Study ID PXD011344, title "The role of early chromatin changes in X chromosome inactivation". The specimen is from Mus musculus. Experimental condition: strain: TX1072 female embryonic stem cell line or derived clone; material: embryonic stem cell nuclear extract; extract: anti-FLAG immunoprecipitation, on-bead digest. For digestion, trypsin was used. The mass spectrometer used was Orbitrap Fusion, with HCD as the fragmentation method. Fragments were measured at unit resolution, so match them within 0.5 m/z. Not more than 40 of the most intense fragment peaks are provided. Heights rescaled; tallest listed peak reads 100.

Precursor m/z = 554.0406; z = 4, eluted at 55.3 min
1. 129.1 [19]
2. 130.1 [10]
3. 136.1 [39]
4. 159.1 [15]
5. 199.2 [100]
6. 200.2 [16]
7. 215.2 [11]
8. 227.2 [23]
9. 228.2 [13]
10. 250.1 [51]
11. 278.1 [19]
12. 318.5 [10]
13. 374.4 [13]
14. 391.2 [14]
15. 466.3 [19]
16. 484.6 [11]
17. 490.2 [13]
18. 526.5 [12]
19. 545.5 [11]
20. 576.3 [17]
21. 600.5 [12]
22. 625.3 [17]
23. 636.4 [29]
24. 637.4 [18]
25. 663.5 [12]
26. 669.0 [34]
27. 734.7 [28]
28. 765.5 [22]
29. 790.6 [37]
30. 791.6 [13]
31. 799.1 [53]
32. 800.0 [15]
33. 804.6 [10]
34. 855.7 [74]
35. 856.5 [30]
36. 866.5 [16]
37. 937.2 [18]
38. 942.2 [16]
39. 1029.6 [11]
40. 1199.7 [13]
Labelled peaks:
466.3 → y(3) +YRK
636.4 → y(5) +GI
765.5 → y(6) +E
866.5 → y(7) +T
1029.6 → y(8) +Y
1199.7 → y(10) +GL
600.5 → y(10) 2+
669.0 → y(11) 2+ +H
734.7 → y(12) 2+ +M
490.2 → y(12) 3+
799.1 → y(13) 2+ +E
855.7 → y(14) 2+ +I
937.2 → y(15) 2+ +Y
625.3 → y(15) 3+
227.2 → b(2) +LI
129.1 → y(1)-H2O
199.2 → a(2)
136.1 → imm. Y
Possible sequences: {"LINYIEMHGLYTEGIYRK": 0.99}
Elemental formula: C102H157N25O28S; Calculated monoisotopic mass: 2212.1351 Da; Mass error: -0.8 ppm; Intensity explained: 59%; Backbone bonds with an ion: 12 of 17; From protein: Unconventional myosin-IXa (Myo9a, Q8C170); Species: Mus musculus